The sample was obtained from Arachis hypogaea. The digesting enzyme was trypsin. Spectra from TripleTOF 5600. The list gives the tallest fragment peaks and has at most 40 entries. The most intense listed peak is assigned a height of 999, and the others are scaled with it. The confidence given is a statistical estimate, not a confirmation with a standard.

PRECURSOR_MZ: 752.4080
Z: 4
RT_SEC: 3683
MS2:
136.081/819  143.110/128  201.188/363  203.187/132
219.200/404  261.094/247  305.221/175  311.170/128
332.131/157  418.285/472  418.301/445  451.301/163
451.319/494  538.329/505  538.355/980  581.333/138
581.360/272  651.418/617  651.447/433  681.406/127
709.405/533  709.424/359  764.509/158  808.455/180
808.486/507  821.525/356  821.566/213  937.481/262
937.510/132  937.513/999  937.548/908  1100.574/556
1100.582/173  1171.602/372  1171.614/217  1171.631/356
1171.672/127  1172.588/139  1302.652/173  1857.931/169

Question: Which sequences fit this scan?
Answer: (itraq8)-LYQVEYAMEAIGNAGSAIGILSK(itraq8)
Match probability: 98%
Lower-ranked matches: none close

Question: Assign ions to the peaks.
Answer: y1 451.319; y2 538.355; y3 651.447; y4 764.509; y5 821.525; b1 418.301; b2 581.360; b3 709.424; b4 808.486; b5 937.513; b6 1100.582; b7 1171.631; b8 1302.652; b14 1857.931; y8-NH3++ 538.329

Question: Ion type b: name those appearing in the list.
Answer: b1, b2, b3, b4, b5, b6, b7, b8 and b14.

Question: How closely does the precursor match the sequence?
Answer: -10.9 ppm, based on a calculated m/z of 752.4162.